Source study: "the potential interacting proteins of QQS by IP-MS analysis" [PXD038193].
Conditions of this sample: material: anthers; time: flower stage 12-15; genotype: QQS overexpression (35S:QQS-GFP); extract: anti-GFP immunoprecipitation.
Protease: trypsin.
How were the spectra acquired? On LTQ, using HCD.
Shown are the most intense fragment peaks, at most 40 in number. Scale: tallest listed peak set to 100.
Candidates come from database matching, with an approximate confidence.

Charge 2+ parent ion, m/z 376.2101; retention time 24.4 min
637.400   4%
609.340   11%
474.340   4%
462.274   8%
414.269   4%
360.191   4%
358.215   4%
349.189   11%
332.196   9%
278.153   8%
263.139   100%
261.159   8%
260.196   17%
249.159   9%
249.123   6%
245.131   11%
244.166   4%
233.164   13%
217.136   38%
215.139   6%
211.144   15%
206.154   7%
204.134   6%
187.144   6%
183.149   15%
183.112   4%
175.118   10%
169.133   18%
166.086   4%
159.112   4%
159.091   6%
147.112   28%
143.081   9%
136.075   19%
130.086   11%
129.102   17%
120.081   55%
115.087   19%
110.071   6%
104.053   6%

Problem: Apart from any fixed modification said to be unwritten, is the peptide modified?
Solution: None to report.

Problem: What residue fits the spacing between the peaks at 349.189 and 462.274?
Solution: The peaks are 113.085 apart, matching leucine or isoleucine (L/I) with residue mass 113.084.

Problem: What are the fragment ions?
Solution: {"147.112": "y_1", "278.153": "y_2", "349.189": "y_3", "462.274": "y_4", "609.340": "y_5", "143.081": "b_2", "129.102": "y_1-H2O", "130.086": "y_1-NH3", "115.087": "a_2", "332.196": "int. AFL", "104.053": "imm(M)", "120.081": "imm(F)"}

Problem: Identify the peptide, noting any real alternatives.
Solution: AAFLAMK (90%)

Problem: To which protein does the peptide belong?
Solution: Protein transport protein SEC24 B (SEC24B, Q9M291), residues 626 to 632 (shared; other genes: 9).

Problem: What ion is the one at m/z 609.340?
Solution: The ion y_5 gives the peak at m/z 609.340; it corresponds to the last 5 residues (FLAMK), charge 1+.